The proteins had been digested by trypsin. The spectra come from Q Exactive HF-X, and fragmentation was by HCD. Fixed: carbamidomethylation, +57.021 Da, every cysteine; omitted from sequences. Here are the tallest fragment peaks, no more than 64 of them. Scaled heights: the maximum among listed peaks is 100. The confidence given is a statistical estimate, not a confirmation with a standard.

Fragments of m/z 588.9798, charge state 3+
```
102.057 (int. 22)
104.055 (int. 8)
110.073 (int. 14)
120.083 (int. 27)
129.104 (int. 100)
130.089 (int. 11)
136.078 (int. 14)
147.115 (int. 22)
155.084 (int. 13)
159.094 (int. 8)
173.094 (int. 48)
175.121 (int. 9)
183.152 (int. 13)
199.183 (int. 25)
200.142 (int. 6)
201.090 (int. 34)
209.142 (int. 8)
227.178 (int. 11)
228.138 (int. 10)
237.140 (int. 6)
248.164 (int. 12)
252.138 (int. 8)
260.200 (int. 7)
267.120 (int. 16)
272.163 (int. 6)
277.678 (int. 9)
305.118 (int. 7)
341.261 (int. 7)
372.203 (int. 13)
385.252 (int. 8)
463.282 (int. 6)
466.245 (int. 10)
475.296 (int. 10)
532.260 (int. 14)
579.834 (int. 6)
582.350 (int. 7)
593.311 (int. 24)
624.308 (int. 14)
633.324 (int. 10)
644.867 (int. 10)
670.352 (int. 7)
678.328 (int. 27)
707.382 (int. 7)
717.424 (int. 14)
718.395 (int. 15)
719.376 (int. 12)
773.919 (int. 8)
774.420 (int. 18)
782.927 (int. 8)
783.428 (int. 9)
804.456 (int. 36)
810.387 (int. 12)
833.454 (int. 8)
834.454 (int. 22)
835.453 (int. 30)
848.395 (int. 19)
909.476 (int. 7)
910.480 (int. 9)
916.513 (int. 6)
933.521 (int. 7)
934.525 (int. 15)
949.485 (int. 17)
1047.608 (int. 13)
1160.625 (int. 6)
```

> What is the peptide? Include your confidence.
#1 AEEFKENISEINLTK, 0.99

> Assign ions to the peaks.
y(1) 147.115; y(2) 248.164; y(4) 475.296; y(6) 717.424; y(7) 804.456; y(10) 1160.625; y(11)²⁺ 644.867; y(12)²⁺ 718.395; y(13)²⁺ 782.927; b(2) 201.090; b(7) 848.395; y(1)-H2O 129.104; y(1)-NH3 130.089; y(13)-H2O²⁺ 773.919; y(13)-NH3²⁺ 774.420; a(2) 173.094; immonium E 102.057; immonium F 120.083; y(13)²⁺ M+1 783.428

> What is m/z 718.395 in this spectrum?
The signal at m/z 718.395 corresponds to y(12)²⁺, namely the last 12 residues (FKENISEINLTK), charge 2+.

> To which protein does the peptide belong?
DNA gyrase subunit A (gyrA, A0AAW9K1X2, Carnobacterium maltaromaticum), residues 2 to 16.

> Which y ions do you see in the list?
y1, y2, y4, y6, y7, y10, y11, y12 and y13.

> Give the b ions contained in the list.
b2 and b7.